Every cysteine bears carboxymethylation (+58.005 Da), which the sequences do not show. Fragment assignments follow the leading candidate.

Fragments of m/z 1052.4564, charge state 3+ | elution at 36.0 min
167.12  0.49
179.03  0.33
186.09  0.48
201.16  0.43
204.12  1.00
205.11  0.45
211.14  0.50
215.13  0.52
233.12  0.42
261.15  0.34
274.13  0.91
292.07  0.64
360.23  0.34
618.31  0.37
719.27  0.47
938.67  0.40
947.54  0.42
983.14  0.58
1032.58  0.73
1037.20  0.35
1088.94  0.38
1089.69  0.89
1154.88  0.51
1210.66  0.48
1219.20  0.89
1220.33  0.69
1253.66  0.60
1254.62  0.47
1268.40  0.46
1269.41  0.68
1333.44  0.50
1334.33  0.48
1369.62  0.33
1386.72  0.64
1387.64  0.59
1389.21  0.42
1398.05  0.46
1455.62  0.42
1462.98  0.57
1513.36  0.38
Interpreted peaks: [(274.13, "y2 +VR"), (1253.66, "y10"), (1455.62, "y12 +SN[Deamidated]"), (947.54, "y16++"), (983.14, "y17++ +A"), (1032.58, "y18++ +V"), (1088.94, "y19++ +L"), (1154.88, "y20++ +M"), (1219.20, "y21++ +E"), (1268.40, "y22++ +V"), (1333.44, "y23++ +E"), (1398.05, "y24++ +E"), (233.12, "b2 +MT"), (719.27, "b6"), (1254.62, "y10 M+1")]
ID: MTEEEVEMLVAGHEDSN[Deamidated]GCINYEELVR, 0.80 / MTEEEVEMLVAGHEDSNGCIN[Deamidated]YEELVR, 0.10
Precursor neutral mass: 3154.347 Da

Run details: enzyme=trypsin. The measurements used Orbitrap Fusion Lumos as the mass spectrometer and HCD for fragmentation. Fragment masses are of low resolution, good to about 0.5 m/z.